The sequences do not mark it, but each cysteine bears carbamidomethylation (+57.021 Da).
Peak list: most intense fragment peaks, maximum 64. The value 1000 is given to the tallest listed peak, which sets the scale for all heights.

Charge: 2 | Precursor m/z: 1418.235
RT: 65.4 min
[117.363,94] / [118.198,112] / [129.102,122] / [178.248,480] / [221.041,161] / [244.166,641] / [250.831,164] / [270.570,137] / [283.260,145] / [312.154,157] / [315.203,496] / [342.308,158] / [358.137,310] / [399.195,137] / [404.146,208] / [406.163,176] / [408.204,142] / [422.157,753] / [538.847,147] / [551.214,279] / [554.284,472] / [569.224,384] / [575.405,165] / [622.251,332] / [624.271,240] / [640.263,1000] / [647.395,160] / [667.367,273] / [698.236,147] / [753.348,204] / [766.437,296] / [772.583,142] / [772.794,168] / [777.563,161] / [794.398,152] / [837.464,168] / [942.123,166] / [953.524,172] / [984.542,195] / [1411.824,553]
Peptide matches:
1) (+42.01)-TYDFAIQNDWKPVDLEIVAFIAPK [40%]
2) another sequence or form [60%]
Observed mass: 2834.455 Da
Explained peaks:
129.102 y1-H2O
244.166 y2
312.154 int. PVD
315.203 y3
358.137 int. QND
404.146 b3-H2O
422.157 b3
551.214 b4-H2O
554.284 int. PVDLE
569.224 b4
622.251 b5-H2O
640.263 b5
667.367 int. PVDLEI
753.348 b6
1411.824 y13

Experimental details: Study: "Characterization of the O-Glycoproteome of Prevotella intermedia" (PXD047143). The analysed material came from Prevotella intermedia ATCC 25611 = DSM 20706. The sample: strain: ATCC 25611. The protein sample was treated with trypsin for digestion. The instrument used was Orbitrap Fusion Lumos.